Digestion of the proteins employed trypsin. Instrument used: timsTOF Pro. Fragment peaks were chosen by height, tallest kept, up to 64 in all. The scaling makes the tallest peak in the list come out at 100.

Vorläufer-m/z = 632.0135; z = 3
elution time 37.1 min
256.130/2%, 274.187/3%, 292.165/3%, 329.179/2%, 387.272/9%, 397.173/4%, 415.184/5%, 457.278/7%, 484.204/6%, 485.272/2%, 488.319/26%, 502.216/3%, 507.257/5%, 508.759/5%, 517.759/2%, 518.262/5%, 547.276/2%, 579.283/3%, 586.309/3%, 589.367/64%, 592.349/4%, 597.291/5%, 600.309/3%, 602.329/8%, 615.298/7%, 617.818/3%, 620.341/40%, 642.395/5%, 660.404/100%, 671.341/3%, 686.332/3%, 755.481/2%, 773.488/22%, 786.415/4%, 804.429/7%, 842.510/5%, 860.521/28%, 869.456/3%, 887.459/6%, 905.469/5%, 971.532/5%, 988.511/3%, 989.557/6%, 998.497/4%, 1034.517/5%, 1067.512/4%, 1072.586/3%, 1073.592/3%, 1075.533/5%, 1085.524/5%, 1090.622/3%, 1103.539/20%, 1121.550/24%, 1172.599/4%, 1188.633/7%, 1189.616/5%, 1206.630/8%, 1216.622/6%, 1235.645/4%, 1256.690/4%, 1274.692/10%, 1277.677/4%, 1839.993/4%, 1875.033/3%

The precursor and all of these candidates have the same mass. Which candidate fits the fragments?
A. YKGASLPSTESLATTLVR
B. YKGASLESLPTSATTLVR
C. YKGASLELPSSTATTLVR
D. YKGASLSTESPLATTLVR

A fits best. The matched b and y ions number 19 for A, 10 for B, 10 for C and 12 for D.

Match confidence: 0.99
Marked peaks: {"y(2)+ +VR": 274.187, "y(3)+ +L": 387.272, "y(4)+ +T": 488.319, "y(5)+ +T": 589.367, "y(6)+ +A": 660.404, "y(7)+ +L": 773.488, "y(8)+ +S": 860.521, "y(9)+ +E": 989.557, "y(10)+ +T": 1090.622, "y(12)+ +PS": 1274.692, "b(2)+ +YK": 292.165, "b(5)+ +GAS": 507.257, "b(6)+ +L": 620.341, "b(8)+ +PS": 804.429, "b(9)+ +T": 905.469, "b(10)+ +E": 1034.517, "b(10)++": 517.759, "b(11)+ +S": 1121.550, "b(12)++ +L": 617.818, "y(6)-H2O+": 642.395, "y(7)-H2O+": 755.481, "y(8)-H2O+": 842.510, "y(10)-NH3+": 1073.592, "y(12)-H2O+": 1256.690, "b(6)-H2O+": 602.329, "b(8)-H2O+": 786.415, "b(9)-H2O+": 887.459, "b(10)-H2O++": 508.759, "b(11)-H2O+": 1103.539, "b(12)-H2O+": 1216.622, "a(6)+": 592.349, "GASL internal": 329.179, "PSTE internal": 415.184, "PSTES internal": 502.216, "PSTESL internal": 615.298}